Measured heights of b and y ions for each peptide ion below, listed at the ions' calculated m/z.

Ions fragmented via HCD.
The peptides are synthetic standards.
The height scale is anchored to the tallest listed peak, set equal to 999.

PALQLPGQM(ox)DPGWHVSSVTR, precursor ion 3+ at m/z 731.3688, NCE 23
MZ 169.097 INT 61 [b2] / MZ 175.119 INT 5 [y1] / MZ 282.181 INT 64 [b3] / MZ 393.217 INT 66 [y7++] / MZ 410.240 INT 160 [b4] /
MZ 486.257 INT 7 [y8++] / MZ 523.324 INT 331 [b5] / MZ 549.299 INT 54 [y5] / MZ 563.294 INT 690 [y10++] / MZ 620.377 INT 7 [b6] /
MZ 648.367 INT 37 [y6] / MZ 694.325 INT 17 [y12++] / MZ 772.869 INT 35 [b14++] / MZ 785.426 INT 54 [y7] / MZ 786.865 INT 35 [y14++] /
MZ 805.457 INT 6 [b8] / MZ 822.404 INT 10 [b15++] / MZ 835.391 INT 999 [y15++] / MZ 891.933 INT 175 [y16++] / MZ 955.963 INT 67 [y17++] /
MZ 1012.505 INT 48 [y18++] / MZ 1048.023 INT 9 [y19++] / MZ 1067.519 INT 207 [b10] / MZ 1125.580 INT 61 [y10]

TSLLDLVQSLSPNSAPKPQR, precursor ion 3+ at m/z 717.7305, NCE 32
MZ 175.119 INT 136 [y1] / MZ 189.087 INT 279 [b2] / MZ 302.171 INT 413 [b3] / MZ 400.230 INT 466 [y3] / MZ 415.255 INT 100 [b4] /
MZ 497.775 INT 656 [y9++] / MZ 530.282 INT 321 [b5] / MZ 541.291 INT 553 [y10++] / MZ 597.833 INT 223 [y11++] / MZ 625.378 INT 715 [y5] /
MZ 641.349 INT 535 [y12++] / MZ 643.366 INT 141 [b6] / MZ 705.378 INT 951 [y13++] / MZ 754.913 INT 686 [y14++] / MZ 783.447 INT 121 [y7] /
MZ 811.455 INT 376 [y15++] / MZ 868.968 INT 610 [y16++] / MZ 897.490 INT 79 [y8] / MZ 925.510 INT 262 [y17++] / MZ 994.543 INT 999 [y9] /
MZ 1081.575 INT 584 [y10] / MZ 1194.659 INT 237 [y11] / MZ 1281.691 INT 259 [y12] / MZ 1409.750 INT 120 [y13]

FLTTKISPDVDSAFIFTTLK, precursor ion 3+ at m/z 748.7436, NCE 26
MZ 147.113 INT 118 [y1] / MZ 260.197 INT 63 [y2] / MZ 261.160 INT 510 [b2] / MZ 361.245 INT 72 [y3] / MZ 362.207 INT 39 [b3] /
MZ 435.260 INT 75 [y7++] / MZ 462.292 INT 189 [y4] / MZ 502.277 INT 86 [b9++] / MZ 514.295 INT 30 [y9++] / MZ 551.811 INT 113 [b10++] /
MZ 591.350 INT 92 [b5] / MZ 609.361 INT 603 [y5] / MZ 621.342 INT 24 [y11++] / MZ 652.840 INT 191 [b12++] / MZ 688.359 INT 160 [b13++] /
MZ 704.434 INT 135 [b6] / MZ 722.445 INT 593 [y6] / MZ 727.382 INT 207 [y13++] / MZ 761.893 INT 76 [b14++] / MZ 791.466 INT 225 [b7] /
MZ 818.435 INT 31 [b15++] / MZ 869.513 INT 999 [y7] / MZ 940.550 INT 285 [y8] / MZ 942.012 INT 79 [y17++] / MZ 992.536 INT 537 [y18++] /
MZ 993.017 INT 483 [b18++] / MZ 1003.546 INT 306 [b9] / MZ 1027.582 INT 305 [y9] / MZ 1049.559 INT 65 [b19++] / MZ 1102.614 INT 133 [b10] /
MZ 1142.609 INT 270 [y10] / MZ 1217.641 INT 68 [b11] / MZ 1241.678 INT 30 [y11] / MZ 1375.710 INT 57 [b13]

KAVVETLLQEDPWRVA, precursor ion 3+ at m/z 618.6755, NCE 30
MZ 189.123 INT 53 [y2] / MZ 200.139 INT 9 [b2] / MZ 299.208 INT 46 [b3] / MZ 314.682 INT 292 [y5++] / MZ 314.687 INT 292 [b6++] /
MZ 345.224 INT 63 [y3] / MZ 371.229 INT 31 [b7++] / MZ 372.195 INT 35 [y6++] / MZ 398.276 INT 62 [b4] / MZ 427.771 INT 52 [b8++] /
MZ 500.746 INT 25 [y8++] / MZ 527.319 INT 59 [b5] / MZ 531.304 INT 81 [y4] / MZ 556.322 INT 46 [b10++] / MZ 557.288 INT 15 [y9++] /
MZ 628.357 INT 999 [y5] / MZ 628.366 INT 999 [b6] / MZ 741.451 INT 617 [b7] / MZ 743.383 INT 269 [y6] / MZ 833.452 INT 70 [b14++] /
MZ 854.535 INT 269 [b8] / MZ 872.426 INT 311 [y7] / MZ 882.986 INT 20 [b15++] / MZ 982.593 INT 85 [b9] / MZ 1000.485 INT 149 [y8] /
MZ 1113.569 INT 34 [y9] / MZ 1226.653 INT 47 [y10] / MZ 1226.663 INT 47 [b11]

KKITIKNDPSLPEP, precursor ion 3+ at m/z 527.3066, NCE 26
MZ 116.071 INT 733 [y1] / MZ 129.102 INT 119 [b2++] / MZ 245.113 INT 16 [y2] / MZ 257.197 INT 26 [b2] / MZ 342.166 INT 137 [y3] /
MZ 370.281 INT 33 [b3] / MZ 471.293 INT 23 [b8++] / MZ 519.819 INT 10 [b9++] / MZ 563.335 INT 54 [b10++] / MZ 584.413 INT 40 [b5] /
MZ 619.877 INT 720 [b11++] / MZ 639.335 INT 10 [y6] / MZ 668.403 INT 80 [b12++] / MZ 732.925 INT 999 [b13++] / MZ 941.578 INT 28 [b8] /
MZ 1238.747 INT 29 [b11]